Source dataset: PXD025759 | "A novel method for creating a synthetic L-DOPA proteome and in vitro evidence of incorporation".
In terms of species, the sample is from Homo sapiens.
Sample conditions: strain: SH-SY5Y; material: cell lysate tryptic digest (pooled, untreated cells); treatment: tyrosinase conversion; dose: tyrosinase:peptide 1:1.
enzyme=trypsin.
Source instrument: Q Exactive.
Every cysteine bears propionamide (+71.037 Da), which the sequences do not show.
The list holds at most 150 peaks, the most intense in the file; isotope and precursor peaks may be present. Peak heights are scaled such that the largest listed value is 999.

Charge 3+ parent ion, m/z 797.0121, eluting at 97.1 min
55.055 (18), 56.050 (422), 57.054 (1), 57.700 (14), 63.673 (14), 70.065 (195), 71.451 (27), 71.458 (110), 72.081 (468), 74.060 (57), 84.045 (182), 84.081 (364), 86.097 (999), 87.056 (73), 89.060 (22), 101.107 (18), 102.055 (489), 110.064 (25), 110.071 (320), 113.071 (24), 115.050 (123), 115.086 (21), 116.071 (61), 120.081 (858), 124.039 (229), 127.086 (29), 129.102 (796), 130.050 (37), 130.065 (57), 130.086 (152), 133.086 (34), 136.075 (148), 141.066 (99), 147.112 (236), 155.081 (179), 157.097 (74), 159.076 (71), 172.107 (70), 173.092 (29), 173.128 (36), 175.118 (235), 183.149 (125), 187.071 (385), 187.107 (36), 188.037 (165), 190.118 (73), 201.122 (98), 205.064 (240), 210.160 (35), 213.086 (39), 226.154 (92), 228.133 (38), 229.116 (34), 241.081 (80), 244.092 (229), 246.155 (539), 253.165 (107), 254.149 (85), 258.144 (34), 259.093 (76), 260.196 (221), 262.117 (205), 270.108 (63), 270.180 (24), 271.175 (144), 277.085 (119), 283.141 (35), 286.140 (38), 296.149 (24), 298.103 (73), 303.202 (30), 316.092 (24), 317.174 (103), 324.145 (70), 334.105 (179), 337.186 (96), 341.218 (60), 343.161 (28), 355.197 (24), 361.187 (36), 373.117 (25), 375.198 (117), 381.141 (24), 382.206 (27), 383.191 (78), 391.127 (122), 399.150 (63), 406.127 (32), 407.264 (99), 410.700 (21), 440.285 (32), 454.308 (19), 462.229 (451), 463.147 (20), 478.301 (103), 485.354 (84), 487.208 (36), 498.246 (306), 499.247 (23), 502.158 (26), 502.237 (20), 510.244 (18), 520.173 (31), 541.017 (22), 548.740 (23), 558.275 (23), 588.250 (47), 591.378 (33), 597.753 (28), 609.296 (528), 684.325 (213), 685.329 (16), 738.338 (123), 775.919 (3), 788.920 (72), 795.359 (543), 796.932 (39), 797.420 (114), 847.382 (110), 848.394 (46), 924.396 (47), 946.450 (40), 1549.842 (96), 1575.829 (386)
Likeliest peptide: [+43.0058]-AFVHWYVGEGM[+15.9949]EEGEFSEAR [90%]
Monoisotopic mass: 2388.0117 Da
Mass error: +1.2 ppm
Intensity explained: 44%
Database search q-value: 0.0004
Order not shown by the fragments: E9-E12
Fragment assignments:
| m/z | ion |
|---|---|
| 72.08 | immonium V |
| 84.05 | immonium E-H2O |
| 87.06 | a1 |
| 102.06 | immonium E |
| 110.07 | immonium H |
| 115.05 | b1 |
| 120.08 | immonium F |
| 136.08 | immonium Y |
| 175.12 | y1 |
| 244.09 | int. GEG |
| 246.16 | y2 |
| 262.12 | b2 |
| 286.14 | int. VGE |
| 296.15 | y5-H2O^2 |
| 316.09 | int. EGM[+15.9949]-H2O |
| 334.11 | int. EGM[+15.9949] |
| 343.16 | int. VGEG |
| 361.19 | b3 |
| 375.20 | y3 |
| 391.13 | int. GEGM[+15.9949] |
| 406.13 | int. M[+15.9949]EE |
| 462.23 | y4 |
| 463.15 | int. EGM[+15.9949]E |
| 487.21 | int. HWY |
| 498.25 | b4 |
| 499.25 | b4 isotope |
| 502.24 | b8^2 |
| 609.30 | y5 |
| 684.33 | b5 |
| 685.33 | b5 isotope |
| 738.34 | y6 |
| 795.36 | y7 |
| 847.38 | b6 |
| 924.40 | y8 |
| 946.45 | b7 |